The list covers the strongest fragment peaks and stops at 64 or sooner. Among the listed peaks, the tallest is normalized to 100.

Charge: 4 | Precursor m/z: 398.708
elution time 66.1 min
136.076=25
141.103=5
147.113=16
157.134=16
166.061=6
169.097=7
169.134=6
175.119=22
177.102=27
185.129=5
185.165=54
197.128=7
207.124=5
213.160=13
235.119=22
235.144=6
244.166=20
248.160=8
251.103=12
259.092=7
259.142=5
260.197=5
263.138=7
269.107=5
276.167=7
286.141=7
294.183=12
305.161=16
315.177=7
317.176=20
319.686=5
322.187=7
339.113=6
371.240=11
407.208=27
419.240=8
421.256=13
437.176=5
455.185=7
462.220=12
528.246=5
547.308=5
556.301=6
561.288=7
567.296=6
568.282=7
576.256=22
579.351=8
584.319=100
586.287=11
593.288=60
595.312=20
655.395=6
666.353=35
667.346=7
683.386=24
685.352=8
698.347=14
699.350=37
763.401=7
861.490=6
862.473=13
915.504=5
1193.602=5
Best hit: ALVDYFK[Carbamidomethyl]HVGKEE - less likely
Observed mass: 1590.803 Da
Fragment ions: Imm-Y = 136.076, a2 = 157.134, y6 = 698.347, y4 = 462.220, y2-H2O = 259.092, y5 = 561.288, b2 = 185.129, y9 = 1193.602

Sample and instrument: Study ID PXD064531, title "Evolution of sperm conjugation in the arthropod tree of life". Proteins were subjected to digestion with trypsin. Spectra from Orbitrap Fusion Lumos.